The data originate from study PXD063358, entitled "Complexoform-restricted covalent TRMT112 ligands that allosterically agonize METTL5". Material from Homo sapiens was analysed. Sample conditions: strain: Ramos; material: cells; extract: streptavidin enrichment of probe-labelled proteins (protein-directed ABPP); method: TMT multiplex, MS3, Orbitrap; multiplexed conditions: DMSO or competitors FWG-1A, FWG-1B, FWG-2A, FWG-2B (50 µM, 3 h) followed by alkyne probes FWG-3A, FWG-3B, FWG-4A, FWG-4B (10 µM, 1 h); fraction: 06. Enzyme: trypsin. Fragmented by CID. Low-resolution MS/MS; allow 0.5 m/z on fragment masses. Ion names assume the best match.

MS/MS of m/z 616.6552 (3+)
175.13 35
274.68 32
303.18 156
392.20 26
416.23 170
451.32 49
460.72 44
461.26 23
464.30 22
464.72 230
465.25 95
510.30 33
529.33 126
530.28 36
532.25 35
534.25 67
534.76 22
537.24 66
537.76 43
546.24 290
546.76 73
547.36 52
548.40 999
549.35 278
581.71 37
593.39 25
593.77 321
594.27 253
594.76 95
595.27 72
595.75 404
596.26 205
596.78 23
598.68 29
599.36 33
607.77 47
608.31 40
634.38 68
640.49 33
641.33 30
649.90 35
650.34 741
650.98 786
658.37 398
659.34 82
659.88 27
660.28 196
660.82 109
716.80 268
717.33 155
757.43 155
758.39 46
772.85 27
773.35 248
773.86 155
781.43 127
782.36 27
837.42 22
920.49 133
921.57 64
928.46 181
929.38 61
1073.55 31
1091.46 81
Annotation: 175.13 (y(1)) | 303.18 (y(2)) | 416.23 (y(3)) | 529.33 (y(4)) | 658.37 (y(5)) | 757.43 (y(6)) | 920.49 (y(7)) | 460.72 (y(7)²⁺) | 534.25 (y(8)²⁺) | 607.77 (y(9)²⁺) | 634.38 (b(3)) | 781.43 (b(4)) | 928.46 (b(5)) | 464.72 (b(5)²⁺) | 1091.46 (b(6)) | 546.24 (b(6)²⁺) | 595.75 (b(7)²⁺) | 660.28 (b(8)²⁺) | 716.80 (b(9)²⁺) | 773.35 (b(10)²⁺) | 837.42 (b(11)²⁺) | 1073.55 (b(6)-H2O) | 537.24 (b(6)-H2O²⁺) | 392.20 (a(1)) | 530.28 (y(4)+i) | 659.34 (y(5)+i) | 758.39 (y(6)+i) | 782.36 (b(4)+i) | 921.57 (y(7)+i) | 929.38 (b(5)+i)
Best match: (tmtpro)-DVDFM(ox)YVELIQR [high]
PTMs: a TMTpro tag on the N-terminus and oxidation on M5; Molecular formula: C77[13C]7H131N17[15N]2O25S; Precursor error: -1.2 ppm; Bonds covered: 9 of 11; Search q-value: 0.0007; Organism: Homo sapiens; Neutral mass: 1846.944 Da; Order not fixed by the main ion series: D1-D3